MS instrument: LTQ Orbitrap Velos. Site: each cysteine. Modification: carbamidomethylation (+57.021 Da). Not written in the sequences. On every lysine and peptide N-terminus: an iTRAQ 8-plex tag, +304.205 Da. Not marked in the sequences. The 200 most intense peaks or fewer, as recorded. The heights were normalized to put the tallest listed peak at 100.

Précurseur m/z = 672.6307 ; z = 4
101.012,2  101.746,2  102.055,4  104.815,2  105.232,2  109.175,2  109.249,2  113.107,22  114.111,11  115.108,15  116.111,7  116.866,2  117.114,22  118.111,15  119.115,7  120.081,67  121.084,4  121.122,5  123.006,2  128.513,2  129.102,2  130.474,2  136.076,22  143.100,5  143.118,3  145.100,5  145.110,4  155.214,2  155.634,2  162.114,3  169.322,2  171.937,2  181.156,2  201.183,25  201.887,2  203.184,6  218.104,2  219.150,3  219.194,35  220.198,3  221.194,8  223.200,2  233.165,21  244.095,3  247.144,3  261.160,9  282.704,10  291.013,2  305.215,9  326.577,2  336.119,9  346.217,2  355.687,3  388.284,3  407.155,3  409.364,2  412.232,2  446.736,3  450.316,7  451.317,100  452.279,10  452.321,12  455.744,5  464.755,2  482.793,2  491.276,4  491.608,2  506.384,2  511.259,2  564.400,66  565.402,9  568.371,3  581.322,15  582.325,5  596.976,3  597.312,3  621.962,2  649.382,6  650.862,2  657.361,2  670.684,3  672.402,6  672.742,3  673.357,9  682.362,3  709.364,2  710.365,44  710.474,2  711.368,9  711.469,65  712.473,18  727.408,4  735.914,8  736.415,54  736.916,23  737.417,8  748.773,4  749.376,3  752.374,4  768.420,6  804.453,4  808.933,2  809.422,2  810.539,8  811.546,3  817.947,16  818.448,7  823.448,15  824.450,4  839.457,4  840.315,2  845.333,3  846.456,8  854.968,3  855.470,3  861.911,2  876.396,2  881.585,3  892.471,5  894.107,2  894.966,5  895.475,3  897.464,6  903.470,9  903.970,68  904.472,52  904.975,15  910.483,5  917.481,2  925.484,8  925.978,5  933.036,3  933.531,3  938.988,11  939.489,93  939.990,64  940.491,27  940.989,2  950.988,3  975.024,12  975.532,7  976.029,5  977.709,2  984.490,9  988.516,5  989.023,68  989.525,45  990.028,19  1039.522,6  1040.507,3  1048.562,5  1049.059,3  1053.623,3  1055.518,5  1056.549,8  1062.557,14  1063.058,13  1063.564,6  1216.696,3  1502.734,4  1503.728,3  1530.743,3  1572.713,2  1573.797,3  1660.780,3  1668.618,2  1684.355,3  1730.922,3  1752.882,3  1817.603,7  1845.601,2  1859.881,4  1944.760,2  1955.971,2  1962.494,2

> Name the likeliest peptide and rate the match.
FEELSEKYGDAVFLK
Confidence: 99%
Runners-up: n/a

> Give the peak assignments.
[(102.055, "imm E"), (113.107, "tag reporter"), (114.111, "tag reporter"), (115.108, "tag reporter"), (116.111, "tag reporter"), (117.114, "tag reporter"), (118.111, "tag reporter"), (119.115, "tag reporter"), (121.122, "tag reporter"), (136.076, "imm Y"), (219.150, "internal VF-CO"), (233.165, "internal FL-CO"), (244.095, "internal GDA"), (247.144, "internal VF"), (261.160, "internal FL"), (282.704, "y_2²⁺"), (305.215, "whole tag"), (336.119, "internal YGD"), (407.155, "internal YGDA"), (451.317, "y_1"), (452.279, "b_1"), (452.321, "y_1 iso1"), (564.400, "y_2"), (565.402, "y_2 iso1"), (581.322, "b_2"), (582.325, "b_2 iso1"), (649.382, "internal SEK"), (710.365, "b_3"), (711.368, "b_3 iso1"), (711.469, "y_3"), (712.473, "y_3 iso1"), (727.408, "b_7-H2O²⁺"), (736.415, "b_7²⁺"), (736.916, "b_7²⁺ iso1"), (737.417, "b_7²⁺ iso2"), (768.420, "internal KYGD"), (810.539, "y_4"), (811.546, "y_4 iso1"), (817.947, "b_8²⁺"), (818.448, "b_8²⁺ iso1"), (823.448, "b_4"), (824.450, "b_4 iso1"), (846.456, "b_9²⁺"), (892.471, "b_5-H2O"), (894.966, "b_10-H2O²⁺"), (895.475, "b_10-H2O²⁺ iso1"), (903.970, "b_10²⁺"), (904.472, "b_10²⁺ iso1"), (904.975, "b_10²⁺ iso2"), (910.483, "b_5"), (933.036, "y_11²⁺"), (933.531, "y_11²⁺ iso1"), (939.489, "b_11²⁺"), (939.990, "b_11²⁺ iso1"), (940.491, "b_11²⁺ iso2"), (940.989, "b_11²⁺ iso3"), (989.023, "b_12²⁺"), (989.525, "b_12²⁺ iso1"), (990.028, "b_12²⁺ iso2"), (1039.522, "b_6"), (1053.623, "y_7"), (1062.557, "b_13²⁺"), (1063.058, "b_13²⁺ iso1"), (1063.564, "b_13²⁺ iso2"), (1216.696, "y_8")]

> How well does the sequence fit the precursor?
The m/z calculates to 672.6319, so the error is -1.8 ppm.

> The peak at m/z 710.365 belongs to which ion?
The signal at m/z 710.365 is annotated b_3: the first 3 residues (FEE), charge 1+.